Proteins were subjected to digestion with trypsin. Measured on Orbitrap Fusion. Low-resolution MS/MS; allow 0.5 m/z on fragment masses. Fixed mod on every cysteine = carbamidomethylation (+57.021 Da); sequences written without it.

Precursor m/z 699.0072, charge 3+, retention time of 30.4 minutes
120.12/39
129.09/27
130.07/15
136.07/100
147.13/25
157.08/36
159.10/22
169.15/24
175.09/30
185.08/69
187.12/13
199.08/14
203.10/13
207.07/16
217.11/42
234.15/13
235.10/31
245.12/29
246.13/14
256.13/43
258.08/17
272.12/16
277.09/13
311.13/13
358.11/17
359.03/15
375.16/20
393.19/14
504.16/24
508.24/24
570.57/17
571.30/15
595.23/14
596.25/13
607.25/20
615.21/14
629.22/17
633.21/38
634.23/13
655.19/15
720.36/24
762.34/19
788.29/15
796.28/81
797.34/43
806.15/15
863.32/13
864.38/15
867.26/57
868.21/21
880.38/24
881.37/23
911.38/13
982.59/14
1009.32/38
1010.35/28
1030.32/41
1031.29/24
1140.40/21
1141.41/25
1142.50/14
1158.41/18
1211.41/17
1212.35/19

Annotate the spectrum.
y1 +R: 175.09
y3 +SL: 375.16
y4 +E: 504.16
y5 +E: 633.21
y6 +Y: 796.28
y7 +A: 867.26
y8 +Y: 1030.32
y9 +Q: 1158.41
b2 +LM: 245.12
b3 +I: 358.11
y1-18: 157.08
a2: 217.11
y5-18 or b10(2+): 615.21
immonium Y: 136.07
y5 13C: 634.23
y6 13C: 797.34
y7 13C: 868.21
y8 13C: 1031.29

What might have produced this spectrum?
LMIYDTSIQYAYEESLR - 0.99

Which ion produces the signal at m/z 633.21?
What appears at m/z 633.21 is y5, namely the last 5 residues (EESLR), charge 1+.